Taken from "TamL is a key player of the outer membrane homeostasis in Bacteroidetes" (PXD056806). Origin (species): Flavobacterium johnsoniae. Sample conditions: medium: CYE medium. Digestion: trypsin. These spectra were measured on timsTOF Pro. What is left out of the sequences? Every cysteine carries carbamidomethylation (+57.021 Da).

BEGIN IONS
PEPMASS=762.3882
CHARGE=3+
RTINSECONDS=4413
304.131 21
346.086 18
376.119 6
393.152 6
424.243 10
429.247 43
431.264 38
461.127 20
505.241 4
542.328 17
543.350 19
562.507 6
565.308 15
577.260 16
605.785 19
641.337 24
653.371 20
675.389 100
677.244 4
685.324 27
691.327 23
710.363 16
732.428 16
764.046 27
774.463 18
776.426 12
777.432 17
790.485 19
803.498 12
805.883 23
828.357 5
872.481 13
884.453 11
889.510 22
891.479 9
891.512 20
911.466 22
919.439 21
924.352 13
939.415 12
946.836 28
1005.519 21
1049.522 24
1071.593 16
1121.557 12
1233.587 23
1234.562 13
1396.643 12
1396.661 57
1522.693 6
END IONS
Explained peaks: 429.247 [b4] | 431.264 [y4] | 542.328 [b5] | 641.337 [b11²⁺] | 675.389 [y6] | 774.463 [y7] | 776.426 [b7] | 805.883 [b14²⁺] | 872.481 [b8-NH3] | 889.510 [b8] | 919.439 [b16-NH3²⁺] | 1233.587 [y11] | 1396.643 [y12] | 1396.661 [b12]
Top candidate: SNKVIYAIYNDDDVLMNAVK, probability 0.99
PTMs: none | Calculated monoisotopic mass: 2284.1409 Da | Error: +0.8 ppm | Bonds covered: 10 of 19 | From protein: Quinol:cytochrome c oxidoreductase membrane protein (SAMN05444388_101278, A0A1M5G713) | Protein positions: 2-21 | Protein's organism: Flavobacterium johnsoniae | Precursor neutral mass: 2284.143 Da | Order taken from the database: S1-V4, Y6-A7, N10-D11, L15-M16, N17-K20